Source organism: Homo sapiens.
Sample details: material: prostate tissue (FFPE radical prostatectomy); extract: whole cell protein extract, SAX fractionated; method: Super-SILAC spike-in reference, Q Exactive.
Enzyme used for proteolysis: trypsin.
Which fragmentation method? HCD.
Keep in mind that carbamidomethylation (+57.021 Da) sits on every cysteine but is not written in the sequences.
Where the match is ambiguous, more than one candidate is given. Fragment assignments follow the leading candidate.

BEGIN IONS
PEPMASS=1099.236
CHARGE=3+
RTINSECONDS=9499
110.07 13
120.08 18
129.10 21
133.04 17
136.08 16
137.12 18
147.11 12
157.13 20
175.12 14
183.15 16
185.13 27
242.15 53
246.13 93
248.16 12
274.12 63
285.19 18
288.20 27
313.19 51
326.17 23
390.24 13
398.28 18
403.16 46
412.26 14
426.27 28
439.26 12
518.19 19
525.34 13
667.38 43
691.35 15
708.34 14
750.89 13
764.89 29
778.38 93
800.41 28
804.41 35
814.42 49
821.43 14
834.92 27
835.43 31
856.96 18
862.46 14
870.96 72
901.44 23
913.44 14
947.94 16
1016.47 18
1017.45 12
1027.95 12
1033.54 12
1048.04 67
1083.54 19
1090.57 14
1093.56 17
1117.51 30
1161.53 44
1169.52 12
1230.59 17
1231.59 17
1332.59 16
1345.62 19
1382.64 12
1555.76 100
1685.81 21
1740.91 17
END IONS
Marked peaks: 110.07 is imm H | 129.10 is y1-H2O | 133.04 is a1 | 147.11 is y1 | 246.13 is a2 | 248.16 is y2 | 274.12 is b2 | 326.17 is internal PLD | 390.24 is y4 | 403.16 is b3 | 439.26 is internal LPLD | 518.19 is b4 | 708.34 is b12++ | 764.89 is b13++ | 778.38 is y15++ | 814.42 is b14++ | 834.92 is y16++ | 835.43 is y16++ isotope | 870.96 is b15++ | 901.44 is y9 | 1016.47 is y10 | 1033.54 is b18++ | 1093.56 is p-NH3+++ | 1117.51 is y11 | 1230.59 is y12 | 1231.59 is y12 isotope | 1345.62 is y13 | 1555.76 is y15 | 1740.91 is b15
Candidate sequences:
1) CLEN[Deamidated]GNLKEKDILVLPLDLTDTGSHEAATK - 98%
Modifications: deamidation on N4; Elemental formula: C141H235N37O51S; Calculated monoisotopic mass: 3294.6653 Da; Backbone bonds with an ion: 15 of 29; From protein: Dehydrogenase/reductase SDR family member 7 (DHRS7, Q9Y394); Residues: 94-123; Organism: Homo sapiens